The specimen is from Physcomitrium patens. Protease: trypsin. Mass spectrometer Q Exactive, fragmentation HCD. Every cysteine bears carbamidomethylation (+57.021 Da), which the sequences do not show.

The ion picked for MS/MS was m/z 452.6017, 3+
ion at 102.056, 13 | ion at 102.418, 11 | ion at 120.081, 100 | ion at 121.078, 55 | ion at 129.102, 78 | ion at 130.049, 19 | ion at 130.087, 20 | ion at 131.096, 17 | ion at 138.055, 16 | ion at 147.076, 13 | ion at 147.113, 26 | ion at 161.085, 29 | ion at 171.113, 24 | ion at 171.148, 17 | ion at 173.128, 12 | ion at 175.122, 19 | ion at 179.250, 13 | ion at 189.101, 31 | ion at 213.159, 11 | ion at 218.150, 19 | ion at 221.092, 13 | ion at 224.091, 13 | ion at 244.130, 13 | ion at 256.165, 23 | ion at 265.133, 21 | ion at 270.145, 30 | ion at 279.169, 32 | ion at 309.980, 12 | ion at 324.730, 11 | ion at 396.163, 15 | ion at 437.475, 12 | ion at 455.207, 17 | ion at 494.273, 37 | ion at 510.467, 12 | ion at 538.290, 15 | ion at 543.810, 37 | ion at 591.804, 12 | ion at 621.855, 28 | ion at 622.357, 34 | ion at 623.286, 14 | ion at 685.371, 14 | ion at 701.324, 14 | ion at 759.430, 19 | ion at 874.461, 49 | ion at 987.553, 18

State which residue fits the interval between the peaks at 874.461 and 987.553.
The distance between the peaks is 113.092, which fits the residue mass of leucine or isoleucine (L/I), 113.084.

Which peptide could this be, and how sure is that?
IGVVLDKDGGALAK
How sure: confident

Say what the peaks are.
* 129.102 = y1-H2O
* 130.087 = y1-NH3
* 147.113 = y1
* 171.113 = b2
* 218.150 = y2
* 256.165 = GVV internal
* 494.273 = y10 2+
* 543.810 = y11 2+
* 621.855 = y13 2+
* 622.357 = y13 2+ M+1
* 759.430 = y8
* 874.461 = y9
* 987.553 = y10

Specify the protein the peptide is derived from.
DUF1731 domain-containing protein (A0A7I4E3K8), residues 332 to 345 (shared; other genes: 2).

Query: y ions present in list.
y1, y2, y8, y9, y10, y11 and y13.

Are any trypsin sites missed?
1 found, after K7.